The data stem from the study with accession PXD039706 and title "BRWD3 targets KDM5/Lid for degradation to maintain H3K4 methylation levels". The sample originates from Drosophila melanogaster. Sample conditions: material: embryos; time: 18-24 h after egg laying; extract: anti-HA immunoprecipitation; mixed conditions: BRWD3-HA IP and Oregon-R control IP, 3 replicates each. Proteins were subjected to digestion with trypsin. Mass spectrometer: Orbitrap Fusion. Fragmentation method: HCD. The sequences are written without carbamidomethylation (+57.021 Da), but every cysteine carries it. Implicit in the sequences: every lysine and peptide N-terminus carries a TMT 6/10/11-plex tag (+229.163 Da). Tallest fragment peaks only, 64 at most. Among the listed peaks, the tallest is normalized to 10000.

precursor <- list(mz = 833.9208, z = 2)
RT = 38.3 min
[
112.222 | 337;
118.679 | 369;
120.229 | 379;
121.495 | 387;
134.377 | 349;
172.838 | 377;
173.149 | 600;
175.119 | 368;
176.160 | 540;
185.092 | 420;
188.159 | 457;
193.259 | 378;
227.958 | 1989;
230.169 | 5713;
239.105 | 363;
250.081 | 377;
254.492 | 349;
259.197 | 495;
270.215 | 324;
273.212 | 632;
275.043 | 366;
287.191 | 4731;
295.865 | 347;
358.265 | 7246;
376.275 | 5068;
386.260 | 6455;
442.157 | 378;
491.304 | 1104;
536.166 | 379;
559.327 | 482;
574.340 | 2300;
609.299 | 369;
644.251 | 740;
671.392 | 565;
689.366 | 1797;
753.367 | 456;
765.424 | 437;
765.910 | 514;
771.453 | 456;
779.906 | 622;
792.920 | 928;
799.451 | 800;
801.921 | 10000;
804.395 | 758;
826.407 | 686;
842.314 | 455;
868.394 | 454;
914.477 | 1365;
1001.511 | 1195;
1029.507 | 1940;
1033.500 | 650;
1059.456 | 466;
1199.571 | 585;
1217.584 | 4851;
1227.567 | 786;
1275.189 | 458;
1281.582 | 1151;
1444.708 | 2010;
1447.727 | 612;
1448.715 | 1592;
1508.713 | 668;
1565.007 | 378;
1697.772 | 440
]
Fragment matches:
y1 +K	376.275
y2 +D	491.304
y4 +DM[Oxidation]	753.367
y5 +D	868.394
y9	1281.582
b1 +G	287.191
b2 +V	386.260
b5 +PST	671.392
b6 +Q	799.451
b7 +D	914.477
b8 +D	1029.507
y3-CH4SO	574.340
y4-CH4SO	689.366
y5-CH4SO	804.395
y7-CH4SO	1033.500
y9-CH4SO	1217.584
b10-CH4SO	1227.567
a1	259.197
a2	358.265
a6	771.453
a8	1001.511
precursor-CH4SO++	801.921
int PSTQDD	644.251
whole tag	230.169
Best match: GVPSTQDDM[Oxidation]DK, 99%
Mods: oxidation on M9
Intensity explained: 73%
Protein: LD30155p (lost, Q9VN21)
Species: Drosophila melanogaster
Precursor neutral mass: 1665.827 Da